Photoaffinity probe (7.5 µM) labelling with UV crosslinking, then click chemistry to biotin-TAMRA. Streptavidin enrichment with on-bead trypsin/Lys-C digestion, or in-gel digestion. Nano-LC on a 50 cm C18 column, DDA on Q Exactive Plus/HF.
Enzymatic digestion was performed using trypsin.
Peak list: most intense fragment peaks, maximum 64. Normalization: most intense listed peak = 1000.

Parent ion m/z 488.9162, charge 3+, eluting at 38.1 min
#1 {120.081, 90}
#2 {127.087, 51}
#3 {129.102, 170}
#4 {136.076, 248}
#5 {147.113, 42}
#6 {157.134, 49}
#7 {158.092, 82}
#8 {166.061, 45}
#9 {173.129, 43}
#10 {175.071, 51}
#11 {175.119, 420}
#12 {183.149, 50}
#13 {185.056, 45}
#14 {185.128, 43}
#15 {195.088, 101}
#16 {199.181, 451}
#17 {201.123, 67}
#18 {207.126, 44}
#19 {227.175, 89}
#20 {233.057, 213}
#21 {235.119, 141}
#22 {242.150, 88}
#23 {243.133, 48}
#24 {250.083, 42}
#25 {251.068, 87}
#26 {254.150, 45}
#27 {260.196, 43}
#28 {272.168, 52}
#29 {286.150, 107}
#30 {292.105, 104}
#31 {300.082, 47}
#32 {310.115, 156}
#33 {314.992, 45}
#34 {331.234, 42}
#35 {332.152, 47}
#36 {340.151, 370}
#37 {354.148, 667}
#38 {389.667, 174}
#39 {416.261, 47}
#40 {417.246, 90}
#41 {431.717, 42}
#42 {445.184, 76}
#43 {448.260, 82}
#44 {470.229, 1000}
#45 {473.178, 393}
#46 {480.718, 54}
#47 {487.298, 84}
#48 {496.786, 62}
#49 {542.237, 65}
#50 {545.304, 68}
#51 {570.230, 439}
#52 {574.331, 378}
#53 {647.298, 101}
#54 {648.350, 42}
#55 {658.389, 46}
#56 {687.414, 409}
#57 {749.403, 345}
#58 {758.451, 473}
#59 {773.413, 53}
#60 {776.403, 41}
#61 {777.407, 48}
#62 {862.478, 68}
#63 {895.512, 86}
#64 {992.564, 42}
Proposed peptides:
1. HGDYPHALSALQR 99%
Modified residues: none; Formula: C64H97N21O19; Monoisotopic mass: 1463.7270 Da; Backbone bonds with an ion: 10 of 12; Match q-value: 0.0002; Organism: Salpingoeca rosetta; Neutral mass: 1463.727 Da; Order taken from the database: H1-G2, L11-Q12
Fragment assignments: 354.148: b6(2+), 758.451: y7, 570.230: b5, 175.119: y1, 687.414: y6, 473.178: b4, 574.331: y5, 136.076: imm. Y, 389.667: b7(2+), 310.115: b3, 235.119: int(PH), 286.150: y2-NH3, 292.105: b3-H2O, 195.088: b2, 242.150: int(LQ), 895.512: y8, 487.298: y4, 158.092: y1-NH3, 448.260: y8(2+), 445.184: a4, 201.123: int(LS), 542.237: a5, 496.786: y9(2+), 480.718: b9-H2O(2+), 157.134: int(AL-CO), 416.261: y3, 173.129: int(LS-CO), 185.128: int(AL), 992.564: y9